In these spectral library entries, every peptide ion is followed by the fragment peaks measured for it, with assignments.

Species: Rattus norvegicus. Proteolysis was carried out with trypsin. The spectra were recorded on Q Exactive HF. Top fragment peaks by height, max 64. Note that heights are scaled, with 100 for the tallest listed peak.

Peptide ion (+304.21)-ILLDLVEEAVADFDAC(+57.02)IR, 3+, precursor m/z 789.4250
120.0807	3	Imm-F
136.0757	2	?
143.1179	2	internal-AV-CO
171.1126	2	internal-AV
175.1188	9	y(1)
185.1650	1	internal-LV-CO
201.0869	2	internal-EA
201.1232	3	internal-LD-CO
213.1596	1	internal-LV
229.1182	12	internal-LD
230.1702	1	?
231.0975	1	internal-EE-CO
232.0750	1	internal-AC(+57.02)
241.0819	5	internal-EE-H2O
259.0924	13	internal-EE
263.1028	1	internal-DF
271.1763	2	y(2)-NH3
288.2028	3	y(2)
305.2142	2	cleaved tag
312.1193	2	internal-EEA-H2O
330.1293	3	internal-EEA
342.2019	4	internal-LLD
347.1016	1	internal-DAC(+57.02)
348.2566	6	?
358.1605	3	internal-VEE
366.2670	1	?
378.1293	1	internal-DFD
390.3035	2	a(1)
392.2465	2	?
418.2984	10	b(1)
431.2071	2	y(3)-NH3
448.2336	3	y(3)
449.1665	2	internal-ADFD
451.3202	3	?
519.2705	23	y(4)
531.3825	13	b(2)
634.2979	8	y(5)
644.4666	11	b(3)
758.4901	2	?
759.4932	99	b(4)
764.3393	1	y(6)-NH3
781.3657	27	y(6)
844.5837	3	a(5)
871.5752	2	?
872.5770	100	b(5)
879.3680	1	y(7)-NH3
896.3923	33	y(7)
925.6406	2	?
943.6485	3	a(6)
950.4084	2	y(8)-NH3
967.4296	56	y(8)
971.6456	50	b(6)
1066.4984	26	y(9)
1100.6892	15	b(7)
1137.5355	15	y(10)
1229.7314	5	b(8)
1248.5698	1	y(11)-H2O
1266.5789	10	y(11)
1300.7703	3	b(9)
1377.6089	2	y(12)-H2O
1395.6191	8	y(12)
1494.6837	1	y(13)
Match confidence: 99%

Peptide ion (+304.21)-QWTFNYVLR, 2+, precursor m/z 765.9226
110.0712	4	?
112.0868	1	Imm-R-NH3
120.0807	4	Imm-F
136.0756	7	Imm-Y
156.1132	1	?
158.0922	2	y(1)-NH3
159.0915	1	Imm-W
175.1188	15	y(1)
230.1701	4	?
232.1768	1	?
233.1801	2	?
262.1186	2	?
271.1763	2	y(2)-NH3
278.1137	1	?
288.2028	2	y(2)
305.2143	4	cleaved tag
323.2252	2	?
363.1662	1	internal-TFN
387.2715	1	y(3)
405.2776	2	a(1)
425.1824	1	internal-FNY
425.2329	1	?
433.2727	9	b(1)
451.3197	2	?
548.3726	1	?
550.3346	2	y(4)
591.3566	1	a(2)
619.3516	4	b(2)
636.3156	2	?
647.3500	3	y(5)-NH3
664.3782	2	y(5)
677.3963	1	?
702.3890	2	b(3)-H2O
712.3080	1	?
720.4001	6	b(3)
757.4098	2	parent-NH3(2+)
811.4428	4	y(6)
849.4553	1	b(4)-H2O
862.4098	2	?
867.4676	4	b(4)
912.4935	6	y(7)
970.4254	1	?
981.5107	10	b(5)
1098.5726	14	y(8)
1116.5775	2	a(6)
1144.5746	9	b(6)
1196.5918	1	?
1209.6082	1	?
1226.6293	5	?
1243.6436	3	b(7)
1280.6414	1	?
1283.6494	1	?
1298.6665	5	?
1301.6757	4	?
1309.6646	1	?
1325.6801	4	?
1329.6884	4	?
1338.6652	2	?
1352.6768	10	?
1356.6895	17	?
1369.6998	97	?
1373.7126	100	?
1401.7084	14	?
1530.8381	46	parent
Match confidence: 99%

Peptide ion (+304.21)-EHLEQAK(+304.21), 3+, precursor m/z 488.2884
110.0711	64	Imm-H
155.0814	2	?
175.1188	3	?
215.1386	2	internal-LE-CO
223.1551	2	internal-HL-CO
226.1633	2	y(1)(2+)
230.1700	5	?
233.1802	4	?
240.0977	3	?
243.1340	2	internal-LE
251.1499	2	internal-HL
285.6599	2	?
305.2143	10	cleaved tag
323.2248	15	?
388.2877	5	?
392.2464	2	?
406.2617	3	a(1)
433.2531	2	?
434.2567	45	b(1)
440.2825	2	?
442.2729	2	?
451.3197	31	y(1)
470.2471	2	?
475.2830	3	?
493.2928	3	?
522.3566	27	y(2)
543.3206	24	a(2)
570.3115	2	?
571.3154	100	b(2)
622.3359	3	?
632.4053	6	y(3)-H2O
633.3887	10	y(3)-NH3
650.4154	14	y(3)
656.4050	7	a(3)
684.3997	16	b(3)
744.4214	3	?
761.4462	5	y(4)-H2O
762.3879	2	?
779.4578	13	y(4)
785.4482	4	a(4)
813.4422	23	b(4)
830.4686	3	?
892.5413	2	y(5)
913.5054	2	a(5)
941.5005	7	b(5)
1004.5800	2	?
1012.5314	3	b(6)
1113.6757	4	?
1142.5736	3	?
1150.6036	2	?
1169.7043	3	?
1197.6975	3	?
1288.7050	2	?
1302.7128	5	?
1305.7235	4	?
1306.6223	2	?
1414.7886	3	?
1442.7819	11	?
1465.7542	2	?
1469.7661	3	?
1513.8179	6	?
1628.8306	4	?
1634.8597	8	?
1790.9797	7	?
Match confidence: 99%